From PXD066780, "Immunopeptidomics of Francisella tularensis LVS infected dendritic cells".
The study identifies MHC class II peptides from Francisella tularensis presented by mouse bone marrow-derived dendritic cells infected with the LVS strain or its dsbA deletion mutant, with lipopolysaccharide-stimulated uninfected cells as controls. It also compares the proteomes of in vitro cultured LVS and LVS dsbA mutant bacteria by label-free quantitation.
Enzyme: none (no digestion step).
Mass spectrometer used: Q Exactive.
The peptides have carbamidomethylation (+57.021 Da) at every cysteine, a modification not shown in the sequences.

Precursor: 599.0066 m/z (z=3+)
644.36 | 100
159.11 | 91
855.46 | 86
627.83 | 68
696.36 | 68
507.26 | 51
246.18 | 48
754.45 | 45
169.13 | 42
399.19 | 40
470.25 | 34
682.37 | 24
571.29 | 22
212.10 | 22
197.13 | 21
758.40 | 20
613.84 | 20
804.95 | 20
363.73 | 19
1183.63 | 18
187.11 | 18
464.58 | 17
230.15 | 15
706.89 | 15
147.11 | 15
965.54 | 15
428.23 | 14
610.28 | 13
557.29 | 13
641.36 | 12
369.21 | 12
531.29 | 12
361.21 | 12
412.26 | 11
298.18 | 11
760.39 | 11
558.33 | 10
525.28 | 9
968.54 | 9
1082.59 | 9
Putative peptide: SVPVTKTNLPNPSVDVK
Confidence in the match: very high, 99%
Competing matches: none
PTMs: none | Chemical formula: C79H135N21O26 | Error: +5.2 ppm | Matched intensity: 58% | Bonds covered: 11 of 16 | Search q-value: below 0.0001 | Organism: Mus musculus | Stretches of unproven order: S1-V2, P3-V4, T5-K6, P12-V14
Fragment matches:
m/z 147.11: y(1)
m/z 159.11: a(2)
m/z 169.13: VP-CO internal
m/z 187.11: b(2)
m/z 197.13: VP internal
m/z 212.10: PN internal
m/z 230.15: TK internal
m/z 246.18: y(2)
m/z 298.18: b(6)-NH3^2+
m/z 361.21: y(3)
m/z 399.19: PSVD internal
m/z 428.23: y(8)^2+
m/z 610.28: PNPSVD internal
m/z 641.36: PVTKTN internal
m/z 644.36: y(6)
m/z 706.89: y(13)^2+
m/z 758.40: y(7)
m/z 804.95: y(15)^2+
m/z 855.46: y(8)
m/z 968.54: y(9)
m/z 1082.59: y(10)
m/z 1183.63: y(11)